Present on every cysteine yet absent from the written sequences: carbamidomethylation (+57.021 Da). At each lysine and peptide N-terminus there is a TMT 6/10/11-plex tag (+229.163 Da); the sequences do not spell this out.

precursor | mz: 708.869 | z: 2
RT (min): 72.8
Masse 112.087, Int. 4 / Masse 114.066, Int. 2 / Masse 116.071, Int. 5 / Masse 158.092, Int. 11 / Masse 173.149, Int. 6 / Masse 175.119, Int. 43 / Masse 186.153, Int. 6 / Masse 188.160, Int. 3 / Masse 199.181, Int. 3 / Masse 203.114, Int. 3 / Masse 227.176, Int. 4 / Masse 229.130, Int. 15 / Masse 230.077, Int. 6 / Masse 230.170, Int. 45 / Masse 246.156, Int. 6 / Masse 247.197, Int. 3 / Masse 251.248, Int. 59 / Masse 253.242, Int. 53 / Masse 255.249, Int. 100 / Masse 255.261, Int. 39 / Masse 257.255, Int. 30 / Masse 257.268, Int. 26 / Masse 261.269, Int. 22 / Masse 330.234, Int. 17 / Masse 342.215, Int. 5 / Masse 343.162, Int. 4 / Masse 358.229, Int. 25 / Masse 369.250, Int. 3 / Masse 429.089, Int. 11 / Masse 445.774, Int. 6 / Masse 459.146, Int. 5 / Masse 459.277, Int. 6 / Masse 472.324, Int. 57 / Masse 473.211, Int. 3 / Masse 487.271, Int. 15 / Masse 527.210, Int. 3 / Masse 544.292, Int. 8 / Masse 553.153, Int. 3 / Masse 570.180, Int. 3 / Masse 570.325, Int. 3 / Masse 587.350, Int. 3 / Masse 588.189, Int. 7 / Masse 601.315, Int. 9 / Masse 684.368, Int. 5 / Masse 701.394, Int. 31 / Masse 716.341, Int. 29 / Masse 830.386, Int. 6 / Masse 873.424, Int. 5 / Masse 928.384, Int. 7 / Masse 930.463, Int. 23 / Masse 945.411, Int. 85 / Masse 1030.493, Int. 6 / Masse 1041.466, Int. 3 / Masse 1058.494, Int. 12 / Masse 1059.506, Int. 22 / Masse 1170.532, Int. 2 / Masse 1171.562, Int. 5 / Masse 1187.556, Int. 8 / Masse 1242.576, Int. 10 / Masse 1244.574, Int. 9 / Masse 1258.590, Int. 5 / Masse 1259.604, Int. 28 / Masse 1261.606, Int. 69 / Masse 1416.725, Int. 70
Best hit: QEGGDNDLLAR
Confidence in the match: confident, 99%
Modifications: only the fixed ones | Formula: C55[13C]4H98N17[15N]O22 | Matched intensity: 52% | Bonds covered: 10 of 10 | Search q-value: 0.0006 | Species: Cyprinodon variegatus | Observed mass: 1415.723 Da
Annotated peaks:
- imm. R-NH3, 112.087
- y1-NH3, 158.092
- y1, 175.119
- LL-CO internal, 199.181
- LL internal, 227.176
- y2-NH3, 229.130
- DN internal, 230.077
- whole tag, 230.170
- y2, 246.156
- a1, 330.234
- y3-NH3, 342.215
- NDL internal, 343.162
- b1, 358.229
- a2, 459.277
- y4, 472.324
- b2, 487.271
- b3, 544.292
- y5-NH3, 570.325
- y5, 587.350
- b4, 601.315
- y6-NH3, 684.368
- y6, 701.394
- b5, 716.341
- b6, 830.386
- b7-NH3, 928.384
- y9, 930.463
- b7, 945.411
- a8, 1030.493
- b8-NH3, 1041.466
- b8, 1058.494
- y10, 1059.506
- p, 1416.725

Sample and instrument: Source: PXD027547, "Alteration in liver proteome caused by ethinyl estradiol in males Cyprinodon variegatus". The sample comes from Cyprinodon variegatus. Conditions of this sample: run type: fraction series; material: liver; sex: male; TMT mix: 5 ethinyl estradiol 100 ng/L pools and 5 solvent control (DMSO) pools; time: 7 days exposure. Cleavage enzyme: trypsin. Spectrometer: LTQ Orbitrap Elite.